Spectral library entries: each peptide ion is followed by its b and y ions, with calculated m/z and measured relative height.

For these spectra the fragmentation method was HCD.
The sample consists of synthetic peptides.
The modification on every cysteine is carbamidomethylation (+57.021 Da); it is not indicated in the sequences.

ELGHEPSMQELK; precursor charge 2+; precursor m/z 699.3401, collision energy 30
• '147.113': 14 [y1]
• '243.134': 3 [b2]
• '260.197': 20 [y2]
• '389.239': 6 [y3]
• '437.214': 17 [b4]
• '505.224': 4 [b9^2]
• '517.298': 4 [y4]
• '549.766': 19 [y9^2]
• '566.257': 29 [b5]
• '569.745': 4 [b10^2]
• '578.277': 32 [y10^2]
• '634.819': 10 [y11^2]
• '648.339': 3 [y5]
• '735.371': 4 [y6]
• '832.423': 100 [y7]
• '881.382': 4 [b8]
• '961.466': 33 [y8]
• '1009.441': 9 [b9]
• '1098.525': 4 [y9]
• '1138.483': 14 [b10]
• '1155.546': 10 [y10]
• '1251.567': 5 [b11]

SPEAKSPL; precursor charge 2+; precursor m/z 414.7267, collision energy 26
• '185.092': 19 [b2]
• '229.155': 19 [y2]
• '314.135': 7 [b3]
• '316.187': 7 [y3]
• '349.179': 10 [b7^2]
• '371.211': 100 [y7^2]
• '385.172': 3 [b4]
• '444.282': 5 [y4]
• '513.267': 8 [b5]
• '515.319': 16 [y5]
• '600.299': 9 [b6]
• '644.361': 23 [y6]
• '741.414': 3 [y7]

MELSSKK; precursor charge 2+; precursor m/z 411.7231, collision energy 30
• '147.113': 23 [y1]
• '261.090': 68 [b2]
• '275.208': 15 [y2]
• '281.682': 3 [y5^2]
• '362.240': 19 [y3]
• '374.174': 3 [b3]
• '449.272': 49 [y4]
• '562.356': 100 [y5]
• '691.398': 74 [y6]

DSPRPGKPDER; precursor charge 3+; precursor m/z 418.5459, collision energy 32
• '175.119': 15 [y1]
• '203.066': 12 [b2]
• '258.624': 53 [y4^2]
• '304.162': 100 [y2]
• '322.672': 1 [y5^2]
• '399.709': 6 [y7^2]
• '418.225': 2 [b8^2]
• '419.188': 25 [y3]
• '456.220': 5 [b4]
• '477.759': 3 [y8^2]
• '516.241': 51 [y4]
• '526.286': 81 [y9^2]
• '569.802': 6 [y10^2]
• '610.294': 2 [b6]
• '701.358': 2 [y6]
• '738.389': 14 [b7]
• '798.410': 16 [y7]
• '835.442': 2 [b8]